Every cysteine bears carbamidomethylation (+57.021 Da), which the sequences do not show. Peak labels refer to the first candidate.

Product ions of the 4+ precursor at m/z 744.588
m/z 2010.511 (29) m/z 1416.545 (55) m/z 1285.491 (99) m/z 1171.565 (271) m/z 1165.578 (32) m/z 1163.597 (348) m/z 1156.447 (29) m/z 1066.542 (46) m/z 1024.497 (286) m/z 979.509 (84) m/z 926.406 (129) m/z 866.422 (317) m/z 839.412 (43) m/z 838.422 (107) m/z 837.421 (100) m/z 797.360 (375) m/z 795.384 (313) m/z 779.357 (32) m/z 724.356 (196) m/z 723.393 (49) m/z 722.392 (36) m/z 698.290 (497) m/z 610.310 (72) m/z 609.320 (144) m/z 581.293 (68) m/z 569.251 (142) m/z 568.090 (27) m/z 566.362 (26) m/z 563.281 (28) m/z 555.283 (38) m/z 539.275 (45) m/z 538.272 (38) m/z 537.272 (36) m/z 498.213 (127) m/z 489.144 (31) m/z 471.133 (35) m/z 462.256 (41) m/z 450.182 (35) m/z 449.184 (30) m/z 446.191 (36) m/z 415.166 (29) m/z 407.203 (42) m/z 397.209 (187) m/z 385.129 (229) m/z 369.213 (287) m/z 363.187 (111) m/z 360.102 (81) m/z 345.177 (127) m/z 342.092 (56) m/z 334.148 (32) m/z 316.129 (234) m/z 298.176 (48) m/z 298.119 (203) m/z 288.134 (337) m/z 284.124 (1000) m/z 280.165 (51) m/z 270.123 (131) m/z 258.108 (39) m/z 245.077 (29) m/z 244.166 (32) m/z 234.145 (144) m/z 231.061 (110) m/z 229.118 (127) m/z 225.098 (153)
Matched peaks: 284.124 is internal PAD; 698.290 is b6; 797.360 is b7; 1163.597 is y11; 866.422 is y8; 795.384 is y7; 369.213 is internal PSLA; 385.129 is b3; 724.356 is y6; 397.209 is internal PADL; 225.098 is b2; 234.145 is y2; 609.320 is y5; 569.251 is b5; 926.406 is b8; 345.177 is y3-H2O; 498.213 is b4; 229.118 is internal EV; 363.187 is y3; 231.061 is internal N[Deamidated]D; 837.421 is y16-NH3^2; 1285.491 is b11; 979.509 is y9; 360.102 is internal EN[Deamidated]D; 581.293 is internal PADLPS; 342.092 is internal EN[Deamidated]D-H2O; 1416.545 is b12; 280.165 is internal LPS-H2O; 298.176 is internal LPS; 1066.542 is y10; 462.256 is y4; 258.108 is internal AAD; 779.357 is b7-H2O; 489.144 is internal EN[Deamidated]DE; 1156.447 is b10; 415.166 is internal MPAD; 245.077 is internal EN[Deamidated]
Candidate: SHCIAEVEN[Deamidated]DEMPADLPSLAADFVESK
Probability correct: 95%
Close rivals: none close
Calculated mass: 2974.3212 Da
Intensity explained: 72%
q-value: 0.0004
Protein match: Albumin (ALB, P02768)
Position in protein: 311-337
Species: Homo sapiens
Stretches of unproven order: S1-H2, N9-D10, P13-L16, S26-K27

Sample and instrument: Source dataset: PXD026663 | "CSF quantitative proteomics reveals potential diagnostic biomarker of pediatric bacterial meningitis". organism=Homo sapiens. Experimental condition: material: cerebrospinal fluid. The proteins underwent trypsin digestion. Tandem mass spectra were obtained on Q Exactive. Where isotope peaks gave a fragment's charge, it was converted to its singly charged m/z.